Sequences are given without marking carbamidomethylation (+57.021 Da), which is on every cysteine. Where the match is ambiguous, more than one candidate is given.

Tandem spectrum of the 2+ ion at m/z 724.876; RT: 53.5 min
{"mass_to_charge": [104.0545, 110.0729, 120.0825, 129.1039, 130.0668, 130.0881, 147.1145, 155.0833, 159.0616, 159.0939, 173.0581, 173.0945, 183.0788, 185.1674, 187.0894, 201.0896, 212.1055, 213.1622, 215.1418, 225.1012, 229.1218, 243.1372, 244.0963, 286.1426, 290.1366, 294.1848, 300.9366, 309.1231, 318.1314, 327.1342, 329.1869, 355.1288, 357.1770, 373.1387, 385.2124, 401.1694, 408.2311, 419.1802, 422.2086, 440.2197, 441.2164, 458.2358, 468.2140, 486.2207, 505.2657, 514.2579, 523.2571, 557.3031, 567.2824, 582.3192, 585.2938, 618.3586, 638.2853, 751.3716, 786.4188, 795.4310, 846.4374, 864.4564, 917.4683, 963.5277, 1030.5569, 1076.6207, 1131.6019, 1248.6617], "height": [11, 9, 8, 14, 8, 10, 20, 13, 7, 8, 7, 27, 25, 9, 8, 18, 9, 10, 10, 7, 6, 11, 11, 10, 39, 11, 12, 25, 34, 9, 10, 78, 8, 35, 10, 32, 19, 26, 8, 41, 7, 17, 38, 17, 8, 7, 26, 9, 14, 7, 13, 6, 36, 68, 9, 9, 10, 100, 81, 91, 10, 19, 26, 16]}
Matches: {"EAGDIVILDDNFK": "high, 99%"}
Chemical formula: C64H101N15O23 | Monoisotopic mass: 1447.7195 Da | Matched intensity: 60% | Bond coverage: 10 of 12 | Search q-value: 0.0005 | Protein's organism: Carnobacterium maltaromaticum | Precursor neutral mass: 1447.737 Da | Order not fixed by the main ion series: E1-A2, G3-D4
What each peak is: 147.1145 = y1 | 294.1848 = y2 | 408.2311 = y3 | 523.2571 = y4 | 638.2853 = y5 | 751.3716 = y6 | 864.4564 = y7 | 963.5277 = y8 | 1076.6207 = y9 | 1248.6617 = y11 | 201.0896 = b2 | 373.1387 = b4 | 486.2207 = b5 | 585.2938 = b6 | 129.1039 = y1-H2O | 130.0881 = y1-NH3 | 846.4374 = y7-H2O | 183.0788 = b2-H2O | 355.1288 = b4-H2O | 468.2140 = b5-H2O | 567.2824 = b6-H2O | 173.0945 = a2 | 557.3031 = a6 | 173.0581 = GD internal | 185.1674 = IV-CO internal | 213.1622 = IV internal | 229.1218 = DI internal | 244.0963 = AGD internal | 286.1426 = GDI internal | 385.2124 = GDIV internal | 120.0825 = immonium F

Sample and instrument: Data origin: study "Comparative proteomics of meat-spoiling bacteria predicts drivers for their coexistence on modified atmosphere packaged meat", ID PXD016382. The sample was digested using trypsin. Spectra were recorded on Q Exactive HF-X using HCD fragmentation.